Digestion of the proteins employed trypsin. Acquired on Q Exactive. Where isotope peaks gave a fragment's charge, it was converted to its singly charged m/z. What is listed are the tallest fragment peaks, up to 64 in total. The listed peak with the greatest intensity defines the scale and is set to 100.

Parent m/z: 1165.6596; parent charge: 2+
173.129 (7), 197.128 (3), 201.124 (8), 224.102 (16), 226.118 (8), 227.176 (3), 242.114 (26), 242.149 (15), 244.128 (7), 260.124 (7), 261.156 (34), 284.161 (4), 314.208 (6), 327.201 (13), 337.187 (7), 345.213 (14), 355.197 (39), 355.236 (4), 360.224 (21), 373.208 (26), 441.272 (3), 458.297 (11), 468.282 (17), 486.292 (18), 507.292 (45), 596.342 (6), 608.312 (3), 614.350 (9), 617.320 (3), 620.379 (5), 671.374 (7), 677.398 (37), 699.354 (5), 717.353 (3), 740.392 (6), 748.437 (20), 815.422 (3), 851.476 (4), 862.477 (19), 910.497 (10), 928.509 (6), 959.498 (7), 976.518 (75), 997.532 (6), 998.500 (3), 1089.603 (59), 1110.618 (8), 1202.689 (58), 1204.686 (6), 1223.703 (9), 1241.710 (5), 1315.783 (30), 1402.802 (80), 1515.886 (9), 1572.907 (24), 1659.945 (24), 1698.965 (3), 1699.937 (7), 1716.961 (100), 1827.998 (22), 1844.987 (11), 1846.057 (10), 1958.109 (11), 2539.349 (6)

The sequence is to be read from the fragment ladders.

The 2+ precursor at m/z 1165.6596 corresponds to a neutral mass of 2329.305 Da.

With water plus a proton (19.018) as the starting point, the y ladder from the C-terminus reads:
y2 261.156: +242.138 = a gap that may be E + L/I, or K + N (this step gives no order)
y3 360.224: +99.068 = V
y4 507.292: +147.068 = F
y5 620.379: +113.087 = L/I
y6 677.398: +57.019 = G
y7 748.437: +71.039 = A
y8 862.477: +114.040 = N
y9 976.518: +114.041 = N
y10 1089.603: +113.085 = L/I
y11 1202.689: +113.086 = L/I
y12 1315.783: +113.094 = L/I
y13 1402.802: +87.019 = S
y14 1515.886: +113.084 = L/I
y15 1572.907: +57.021 = G
y16 1659.945: +87.038 = S
y17 1716.961: +57.016 = G
y19 1958.109: +241.148 = a gap that may be L/I + Q (this step gives no order)
Taking the last y ion from MH+ leaves 372.20 = a gap, left open

Reading the b ions from the N-terminus, with a proton (1.007) as the start:
b? 260.124: +259.117 = a gap that may be C(+57.02) + V, or K + M, or M + Q (this step gives no order)
b? 373.208: +113.084 = L/I
b? 486.292: +113.084 = L/I
b? 614.350: +128.058 = Q
b? 671.374: +57.024 = G
b? 815.422: +144.048 = a gap that may be G + S (this step gives no order)
b? 928.509: +113.087 = L/I
b? 1241.710: +313.201 = a gap, left open

Sequence with mass gaps: [259.117 Da]LLQGSGLSLLLNNAGLFV[242.138 Da]. L is written for L/I.

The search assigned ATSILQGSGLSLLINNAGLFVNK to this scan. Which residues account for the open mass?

259.117 = ATS (calculated 259.117)
242.138 = NK (calculated 242.138)
The whole peptide comes to 2329.301 Da, against 2329.305 measured.

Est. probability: 0.99
Peaks accounted for: 1716.961: y17, 1402.802: y13, 976.518: y9, 1089.603: y10, 1202.689: y11, 507.292: y4, 355.197: b4-H2O, 677.398: y6, 261.156: y2, 1315.783: y12, 242.114: b3-H2O, 373.208: b4, 1572.907: y15, 1659.945: y16, 1827.998: y18-NH3, 360.224: y3, 748.437: y7, 862.477: y8, 486.292: b5, 468.282: b5-H2O, 242.149: internal LQ, 345.213: a4, 458.297: a5, 1958.109: y19, 910.497: b10-H2O, 1223.703: b13-H2O, 1515.886: y14, 614.350: b6, 1110.618: b12-H2O, 201.124: internal SI, 173.129: internal SI-CO, 671.374: b7, 244.128: y2-NH3, 260.124: b3, 959.498: y9-NH3, 1699.937: y17-NH3, 928.509: b10, 596.342: b6-H2O, 314.208: internal SIL, 997.532: b11-H2O, 740.392: b8-H2O, 1241.710: b13, 620.379: y5, 355.236: internal ILQ, 227.176: internal IL, 1698.965: y17-H2O, 815.422: b9